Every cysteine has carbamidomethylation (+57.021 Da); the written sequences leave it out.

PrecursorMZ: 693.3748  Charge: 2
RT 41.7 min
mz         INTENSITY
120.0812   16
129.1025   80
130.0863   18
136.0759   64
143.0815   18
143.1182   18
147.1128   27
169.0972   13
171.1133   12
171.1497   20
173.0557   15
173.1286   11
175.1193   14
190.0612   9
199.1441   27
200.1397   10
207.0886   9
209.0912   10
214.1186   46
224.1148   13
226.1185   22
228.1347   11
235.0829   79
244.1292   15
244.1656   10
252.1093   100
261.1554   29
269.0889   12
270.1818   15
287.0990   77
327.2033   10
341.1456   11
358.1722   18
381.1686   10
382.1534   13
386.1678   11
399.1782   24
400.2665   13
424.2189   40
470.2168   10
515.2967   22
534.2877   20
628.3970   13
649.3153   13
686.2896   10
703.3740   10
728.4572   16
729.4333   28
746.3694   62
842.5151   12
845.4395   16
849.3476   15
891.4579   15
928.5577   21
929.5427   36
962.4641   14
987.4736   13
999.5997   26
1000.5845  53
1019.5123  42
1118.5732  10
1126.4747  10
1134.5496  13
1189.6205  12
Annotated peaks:
mz,ion
129.1025,y1-H2O
130.0863,y1-NH3
147.1128,y1
173.0557,b2
244.1656,y2
269.0889,b3-H2O
287.0990,b3
358.1722,a4
386.1678,b4
400.2665,y3
515.2967,y4
729.4333,y6
842.5151,y7
929.5427,y8
1000.5845,y9
Candidate sequences:
* DGNVASITLN[+0.9840]RPK [99%]
PTMs: deamidation on N10 | Molecular formula: C58H100N18O21 | Calculated mass: 1384.7310 Da | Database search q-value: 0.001 | Measured neutral mass: 1384.735 Da | Order not shown by the fragments: D1-G2, T8-L9

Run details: A chain-elongating enrichment culture dominated by Clostridium kluyveri was grown in batch bioreactors with ethanol as the only substrate (or with added acetate or butyrate) to test whether the catabolic stoichiometry shifts, for example to direct ethanol-to-hexanoate conversion. Whole-cell shotgun proteomics compared biomass from the inoculum with samples taken at the start of later metabolic phases of the ethanol-only batch, each injected in technical replicate. Experimental condition: organism: Clostridium kluyveri-dominated enrichment culture; material: cell pellet; medium: mineral medium. Proteolytic enzyme: trypsin. Run on Q Exactive, fragmented with HCD.